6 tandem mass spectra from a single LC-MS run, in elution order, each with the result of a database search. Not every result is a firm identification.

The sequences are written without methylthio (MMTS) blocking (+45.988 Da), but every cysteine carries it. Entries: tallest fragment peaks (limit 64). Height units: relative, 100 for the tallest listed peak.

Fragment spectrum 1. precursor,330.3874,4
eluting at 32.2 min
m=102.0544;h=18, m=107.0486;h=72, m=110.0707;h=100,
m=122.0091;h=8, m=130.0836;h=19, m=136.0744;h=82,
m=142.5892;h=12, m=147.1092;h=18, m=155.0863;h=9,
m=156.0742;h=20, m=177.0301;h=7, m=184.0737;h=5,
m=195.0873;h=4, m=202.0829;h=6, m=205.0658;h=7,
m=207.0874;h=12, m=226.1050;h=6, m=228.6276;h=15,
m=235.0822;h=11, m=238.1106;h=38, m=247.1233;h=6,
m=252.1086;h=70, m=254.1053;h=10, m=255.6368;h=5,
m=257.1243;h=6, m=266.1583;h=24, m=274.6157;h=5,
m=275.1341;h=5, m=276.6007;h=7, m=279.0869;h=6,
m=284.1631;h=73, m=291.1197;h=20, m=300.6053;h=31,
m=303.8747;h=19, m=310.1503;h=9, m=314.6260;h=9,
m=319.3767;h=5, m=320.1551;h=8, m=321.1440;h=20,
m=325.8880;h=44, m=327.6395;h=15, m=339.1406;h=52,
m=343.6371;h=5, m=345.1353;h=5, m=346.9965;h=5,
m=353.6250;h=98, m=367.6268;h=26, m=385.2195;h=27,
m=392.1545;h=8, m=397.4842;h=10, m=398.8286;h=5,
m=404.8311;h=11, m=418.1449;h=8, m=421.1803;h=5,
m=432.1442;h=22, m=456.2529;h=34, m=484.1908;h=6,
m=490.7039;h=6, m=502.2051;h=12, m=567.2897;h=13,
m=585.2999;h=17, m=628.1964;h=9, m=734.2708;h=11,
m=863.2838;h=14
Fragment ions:
y2 2+: 142.5892
y3: 385.2195
y4: 456.2529
y4 2+: 228.6276
y5: 585.2999
y8 2+: 490.7039
b2: 252.1086
b3: 339.1406
b4: 502.2051
b6 2+: 367.6268
b7: 863.2838
b7 2+: 432.1442
y5-H2O: 567.2897
b2-NH3: 235.0822
b4-H2O: 484.1908
parent-H2O 4+: 325.8880
NS-H2O internal: 184.0737
NS internal: 202.0829
ATH internal: 310.1503
imm(E): 102.0544
imm(H): 110.0707
imm(Y): 136.0744
Proposed peptide: HNSYT(-h2o)CEATHK [85%]
Theoretical neutral mass: 1317.5230 Da
Precursor mass error: -1.9 ppm
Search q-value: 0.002

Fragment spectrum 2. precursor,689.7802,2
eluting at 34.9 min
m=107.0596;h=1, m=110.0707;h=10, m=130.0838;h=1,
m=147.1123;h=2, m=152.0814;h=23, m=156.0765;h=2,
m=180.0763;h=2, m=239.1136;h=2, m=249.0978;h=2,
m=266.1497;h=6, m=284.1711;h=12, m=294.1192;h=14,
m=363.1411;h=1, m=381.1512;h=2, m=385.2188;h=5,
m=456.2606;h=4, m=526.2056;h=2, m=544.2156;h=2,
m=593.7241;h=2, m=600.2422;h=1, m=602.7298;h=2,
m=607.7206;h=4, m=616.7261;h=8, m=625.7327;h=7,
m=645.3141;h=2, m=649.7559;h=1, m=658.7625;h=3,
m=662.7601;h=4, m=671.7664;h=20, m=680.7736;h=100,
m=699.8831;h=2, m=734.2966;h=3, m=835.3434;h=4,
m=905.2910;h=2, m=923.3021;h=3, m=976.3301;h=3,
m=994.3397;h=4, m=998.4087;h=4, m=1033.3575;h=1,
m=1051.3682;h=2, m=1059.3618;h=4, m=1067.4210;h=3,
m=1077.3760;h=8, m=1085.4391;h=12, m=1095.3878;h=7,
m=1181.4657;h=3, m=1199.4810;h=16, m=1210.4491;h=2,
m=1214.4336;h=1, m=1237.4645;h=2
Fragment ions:
y1: 147.1123
y2: 284.1711
y3: 385.2188
y4: 456.2606
y6: 734.2966
y7: 835.3434
y8: 998.4087
y9: 1085.4391
y10: 1199.4810
y10 2+: 600.2422
b1: 180.0763
b2: 294.1192
b3: 381.1512
b4: 544.2156
b7: 923.3021
b8: 994.3397
b9: 1095.3878
b10 2+: 616.7261
y1-NH3: 130.0838
y9-H2O: 1067.4210
y10-H2O: 1181.4657
b3-H2O: 363.1411
b4-H2O: 526.2056
b7-H2O: 905.2910
b8-H2O: 976.3301
b9-H2O: 1077.3760
b10-H2O: 1214.4336
b10-H2O 2+: 607.7206
a1: 152.0814
parent-H2O 2+: 680.7736
TH internal: 239.1136
imm(H): 110.0707
Proposed peptide: (ac)-HNSYTCEATHK [65%]

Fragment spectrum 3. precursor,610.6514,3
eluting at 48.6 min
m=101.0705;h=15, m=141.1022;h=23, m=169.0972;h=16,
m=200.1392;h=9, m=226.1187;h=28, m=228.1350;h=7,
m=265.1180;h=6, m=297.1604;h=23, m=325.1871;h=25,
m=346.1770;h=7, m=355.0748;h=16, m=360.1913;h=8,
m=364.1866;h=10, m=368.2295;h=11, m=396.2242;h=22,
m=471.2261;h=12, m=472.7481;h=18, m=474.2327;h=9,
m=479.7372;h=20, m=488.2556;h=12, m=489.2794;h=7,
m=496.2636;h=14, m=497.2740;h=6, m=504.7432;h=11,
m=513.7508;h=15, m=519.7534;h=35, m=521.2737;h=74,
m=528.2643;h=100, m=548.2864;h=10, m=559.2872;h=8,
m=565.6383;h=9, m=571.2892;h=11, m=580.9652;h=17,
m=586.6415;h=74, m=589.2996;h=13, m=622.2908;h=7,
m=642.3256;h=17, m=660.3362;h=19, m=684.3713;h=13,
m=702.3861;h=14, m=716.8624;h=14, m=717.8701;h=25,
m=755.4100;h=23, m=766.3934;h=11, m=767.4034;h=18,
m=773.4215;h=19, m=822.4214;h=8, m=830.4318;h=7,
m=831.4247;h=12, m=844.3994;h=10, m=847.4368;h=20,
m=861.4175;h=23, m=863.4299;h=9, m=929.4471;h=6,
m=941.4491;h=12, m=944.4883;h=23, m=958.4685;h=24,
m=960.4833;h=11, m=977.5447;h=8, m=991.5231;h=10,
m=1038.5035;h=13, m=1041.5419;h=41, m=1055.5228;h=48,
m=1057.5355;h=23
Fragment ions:
y5: 622.2908
y7: 847.4368
y8: 944.4883
y8 2+: 472.7481
y9: 1057.5355
y12 2+: 717.8701
y13 2+: 767.4034
y14 2+: 831.4247
b2: 169.0972
b4: 396.2242
b5: 559.2872
b6: 660.3362
b7: 773.4215
y2-H2O: 200.1392
y14-H2O 2+: 822.4214
b6-H2O: 642.3256
b7-H2O: 755.4100
a2: 141.1022
a4: 368.2295
PQV internal: 325.1871
VYT-H2O internal: 346.1770
VYT internal: 364.1866
PQVYT internal: 589.2996
PQVYTI internal: 702.3861
imm(Q): 101.0705
Proposed peptide: APQVYTIP(ox)PPKEQM(ox)AK [55%]

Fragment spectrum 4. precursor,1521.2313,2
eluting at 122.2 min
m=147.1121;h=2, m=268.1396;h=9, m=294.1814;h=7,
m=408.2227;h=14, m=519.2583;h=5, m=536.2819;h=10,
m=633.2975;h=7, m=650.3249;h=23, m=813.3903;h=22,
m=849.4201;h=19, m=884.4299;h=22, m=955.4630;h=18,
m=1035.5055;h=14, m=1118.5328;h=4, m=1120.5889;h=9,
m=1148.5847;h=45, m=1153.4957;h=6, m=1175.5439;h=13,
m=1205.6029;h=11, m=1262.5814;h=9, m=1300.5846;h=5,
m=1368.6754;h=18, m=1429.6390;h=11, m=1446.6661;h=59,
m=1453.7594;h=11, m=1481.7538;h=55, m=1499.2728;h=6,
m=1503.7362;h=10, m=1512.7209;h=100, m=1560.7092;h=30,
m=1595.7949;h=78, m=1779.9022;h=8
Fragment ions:
y1: 147.1121
y2: 294.1814
b2: 268.1396
b8: 849.4201
b9: 1035.5055
b10: 1148.5847
b11: 1205.6029
a10: 1120.5889
parent-NH3 2+: 1512.7209
Proposed peptide: Q(-nh3)RPGQGLEWIGRIAP(ox)GSGSTYYNEMFK [20%]; Q(-nh3)RPGQGLEWIGRIAPGSGSTYYNEM(ox)FK [15%]; QRPGQ(-nh3)GLEWIGRIAPGSGSTYYNEM(ox)FK [5%]

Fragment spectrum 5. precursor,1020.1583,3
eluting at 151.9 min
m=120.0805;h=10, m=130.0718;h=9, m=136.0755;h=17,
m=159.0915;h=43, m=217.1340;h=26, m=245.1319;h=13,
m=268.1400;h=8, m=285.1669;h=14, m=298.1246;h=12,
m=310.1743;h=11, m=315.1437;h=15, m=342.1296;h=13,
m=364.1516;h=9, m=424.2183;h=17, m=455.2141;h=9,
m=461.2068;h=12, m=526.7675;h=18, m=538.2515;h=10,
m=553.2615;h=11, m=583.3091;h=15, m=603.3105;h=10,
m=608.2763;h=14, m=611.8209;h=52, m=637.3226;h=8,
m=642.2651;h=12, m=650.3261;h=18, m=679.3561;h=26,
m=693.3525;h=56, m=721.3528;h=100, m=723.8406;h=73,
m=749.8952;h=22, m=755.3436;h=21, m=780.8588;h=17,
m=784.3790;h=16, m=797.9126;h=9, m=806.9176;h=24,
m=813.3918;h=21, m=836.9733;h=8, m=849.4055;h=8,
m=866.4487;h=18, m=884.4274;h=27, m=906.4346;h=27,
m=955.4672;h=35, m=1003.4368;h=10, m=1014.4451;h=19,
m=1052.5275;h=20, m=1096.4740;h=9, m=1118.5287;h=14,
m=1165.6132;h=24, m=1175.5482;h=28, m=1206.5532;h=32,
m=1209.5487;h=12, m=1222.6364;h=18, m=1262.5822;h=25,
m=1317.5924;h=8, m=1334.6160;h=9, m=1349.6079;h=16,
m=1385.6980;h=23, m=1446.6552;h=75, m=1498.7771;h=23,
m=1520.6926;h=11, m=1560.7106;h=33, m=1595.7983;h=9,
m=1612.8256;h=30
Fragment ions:
b2: 285.1669
b8: 866.4487
b9: 1052.5275
b9 2+: 526.7675
b10: 1165.6132
b10 2+: 583.3091
b11: 1222.6364
b11 2+: 611.8209
b2-NH3: 268.1400
b11-NH3 2+: 603.3105
b16-H2O 2+: 884.4274
imm(F): 120.0805
imm(Y): 136.0755
imm(W): 159.0915
Proposed peptide: QRPGQGLEWIGMTHPN(-nh3)SGSTNYNQKFK [10%]; QRPGQGLEWIGMTHPNSGSTNYN(-nh3)QKFK [10%]; QRPGQGLEWIGMTHPNSGSTN(-nh3)YNQKFK [10%]; QRPGQGLEWIGMTHPNSGSTNYNQ(-nh3)KFK [5%]

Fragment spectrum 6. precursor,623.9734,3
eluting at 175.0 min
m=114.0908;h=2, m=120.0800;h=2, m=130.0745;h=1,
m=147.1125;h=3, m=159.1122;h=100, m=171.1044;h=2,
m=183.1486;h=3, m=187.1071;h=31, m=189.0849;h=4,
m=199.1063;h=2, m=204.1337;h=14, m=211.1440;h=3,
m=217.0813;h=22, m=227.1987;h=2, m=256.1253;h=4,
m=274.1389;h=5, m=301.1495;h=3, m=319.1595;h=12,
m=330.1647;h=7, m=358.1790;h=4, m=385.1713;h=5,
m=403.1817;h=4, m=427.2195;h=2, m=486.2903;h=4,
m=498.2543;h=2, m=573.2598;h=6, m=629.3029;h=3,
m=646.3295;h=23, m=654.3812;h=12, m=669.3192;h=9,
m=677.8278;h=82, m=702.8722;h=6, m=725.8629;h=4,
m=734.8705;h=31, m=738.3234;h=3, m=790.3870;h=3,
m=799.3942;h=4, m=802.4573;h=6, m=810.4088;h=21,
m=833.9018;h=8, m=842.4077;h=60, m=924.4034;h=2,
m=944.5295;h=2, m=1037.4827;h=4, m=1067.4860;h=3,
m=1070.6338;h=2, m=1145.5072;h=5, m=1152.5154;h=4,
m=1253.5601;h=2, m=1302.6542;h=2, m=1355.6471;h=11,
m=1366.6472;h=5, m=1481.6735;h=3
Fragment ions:
y1: 147.1125
y2: 204.1337
y10 2+: 629.3029
y11 2+: 677.8278
y14 2+: 842.4077
b2: 187.1071
b3: 274.1389
b4: 403.1817
b14 2+: 833.9018
y3-NH3: 301.1495
y11-NH3 2+: 669.3192
y12-NH3 2+: 725.8629
y13-NH3 2+: 790.3870
y14-CH4SO 2+: 810.4088
b3-H2O: 256.1253
b4-H2O: 385.1713
b5-H2O: 498.2543
a2: 159.1122
LP-CO internal: 183.1486
SE-CO internal: 189.0849
LP internal: 211.1440
SE internal: 217.0813
SEL internal: 330.1647
PIM(ox) internal: 358.1790
SELP internal: 427.2195
PIM(ox)HQD internal: 738.3234
Proposed peptide: SVSELPIM(ox)HQDWLNGK [35%]

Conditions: Peptides were produced with trypsin as the protease. MS/MS acquired on LTQ Orbitrap Elite.